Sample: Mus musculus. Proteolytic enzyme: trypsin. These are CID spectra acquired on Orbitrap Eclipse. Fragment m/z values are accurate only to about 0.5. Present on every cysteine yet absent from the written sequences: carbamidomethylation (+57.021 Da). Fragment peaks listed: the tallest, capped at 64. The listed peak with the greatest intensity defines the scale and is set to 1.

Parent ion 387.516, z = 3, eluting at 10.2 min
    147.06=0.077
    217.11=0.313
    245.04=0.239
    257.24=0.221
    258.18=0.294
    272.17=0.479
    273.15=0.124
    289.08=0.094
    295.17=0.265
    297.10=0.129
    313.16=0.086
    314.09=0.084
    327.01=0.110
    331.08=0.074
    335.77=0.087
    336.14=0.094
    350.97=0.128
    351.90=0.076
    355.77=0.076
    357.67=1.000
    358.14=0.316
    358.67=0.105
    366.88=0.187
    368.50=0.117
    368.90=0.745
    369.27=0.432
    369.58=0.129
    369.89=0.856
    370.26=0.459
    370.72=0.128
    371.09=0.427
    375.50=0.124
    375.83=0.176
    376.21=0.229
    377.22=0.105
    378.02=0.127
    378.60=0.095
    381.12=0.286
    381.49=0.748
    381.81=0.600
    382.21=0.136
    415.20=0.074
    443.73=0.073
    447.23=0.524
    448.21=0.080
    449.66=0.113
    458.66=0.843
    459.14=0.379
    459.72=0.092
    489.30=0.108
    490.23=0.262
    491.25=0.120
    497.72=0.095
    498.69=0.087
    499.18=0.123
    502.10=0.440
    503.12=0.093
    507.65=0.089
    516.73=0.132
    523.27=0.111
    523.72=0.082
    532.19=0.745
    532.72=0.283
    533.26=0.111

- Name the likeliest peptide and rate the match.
  NEHFSGNLDK
Conf.: 90%

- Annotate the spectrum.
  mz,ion
147.06,y1 +K
489.30,y4 +NLD
459.14,y8^2
523.72,y9^2 +E
381.12,b3 +NEH
381.81,parent-H2O^3

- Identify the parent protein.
  Vomeronasal 2, receptor 76 (Vmn2r76, E9Q3F5), residues 59 to 68.

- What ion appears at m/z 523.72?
  Ion y9^2 is the peak at m/z 523.72: the last 9 residues (EHFSGNLDK), charge 2+.

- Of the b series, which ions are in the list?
  b3.

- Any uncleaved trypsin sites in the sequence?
  Zero missed sites.